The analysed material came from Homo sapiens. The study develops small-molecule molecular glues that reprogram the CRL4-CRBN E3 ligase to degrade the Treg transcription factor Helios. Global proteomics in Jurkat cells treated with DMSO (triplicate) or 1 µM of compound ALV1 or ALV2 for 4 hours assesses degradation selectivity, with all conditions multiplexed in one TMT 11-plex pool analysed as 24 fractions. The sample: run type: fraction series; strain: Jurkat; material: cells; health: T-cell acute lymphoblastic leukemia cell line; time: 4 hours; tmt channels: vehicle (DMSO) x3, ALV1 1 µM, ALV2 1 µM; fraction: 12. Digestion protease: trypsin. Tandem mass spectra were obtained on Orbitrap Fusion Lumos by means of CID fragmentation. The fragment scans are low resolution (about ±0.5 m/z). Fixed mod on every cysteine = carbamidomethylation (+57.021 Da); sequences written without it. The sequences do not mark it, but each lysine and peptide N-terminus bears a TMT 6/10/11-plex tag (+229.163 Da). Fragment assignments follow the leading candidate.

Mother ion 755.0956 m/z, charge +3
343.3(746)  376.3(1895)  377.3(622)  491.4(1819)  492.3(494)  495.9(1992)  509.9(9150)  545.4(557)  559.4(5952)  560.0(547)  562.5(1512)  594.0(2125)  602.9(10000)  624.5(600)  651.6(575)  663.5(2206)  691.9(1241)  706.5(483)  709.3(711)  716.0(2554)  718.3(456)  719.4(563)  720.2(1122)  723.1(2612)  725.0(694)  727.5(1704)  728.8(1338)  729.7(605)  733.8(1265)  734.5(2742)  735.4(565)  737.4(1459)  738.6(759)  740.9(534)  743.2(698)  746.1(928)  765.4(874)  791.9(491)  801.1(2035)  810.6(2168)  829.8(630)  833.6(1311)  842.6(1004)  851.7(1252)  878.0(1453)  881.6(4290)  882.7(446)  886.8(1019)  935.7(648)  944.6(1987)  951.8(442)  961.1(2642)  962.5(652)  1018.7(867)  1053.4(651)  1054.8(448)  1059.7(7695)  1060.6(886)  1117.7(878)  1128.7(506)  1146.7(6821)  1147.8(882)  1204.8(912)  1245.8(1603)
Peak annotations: y(1) +K = 376.3; y(2) +D = 491.4; y(3) +A = 562.5; y(4) +T = 663.5; y(5) +A = 734.5; y(6) +V = 833.6; y(7) +E = 962.5; y(8) +P = 1059.7; y(9) +S = 1146.7; y(10) +V = 1245.8; y(11)^2 +H = 691.9; y(12)^2 +A = 727.5; y(17)^2 = 961.1; b(1) +L = 343.3; b(4) +PAL = 624.5; b(6) +GE = 810.6; b(7) +A = 881.6; b(8) +H = 1018.7; b(8)^2 = 509.9; b(9) +V = 1117.7; b(9)^2 = 559.4; b(10) +S = 1204.8; b(10)^2 = 602.9; b(11)^2 +P = 651.6; b(12)^2 +E = 716.0; b(13)^2 +V = 765.4; b(14)^2 +A = 801.1; b(15)^2 +T = 851.7; y(3)-17 = 545.4; y(9)-18 = 1128.7; b(10)-18^2 = 594.0; b(15)-18^2 = 842.6; b(16)-18^2 = 878.0; b(17)-18^2 = 935.7; b(17)^2 or y(7)-18 = 944.6; y(1)+i = 377.3; y(2)+i = 492.3; y(5)+i = 735.4; b(7)+i = 882.7; y(8)+i = 1060.6; y(9)+i = 1147.8
Peptide call: LPALGEAHVSPEVATADK, 99%
Mods: only the fixed ones
Molecular formula: C95[13C]8H169N23[15N]2O31
Precursor mass error: +1.1 ppm
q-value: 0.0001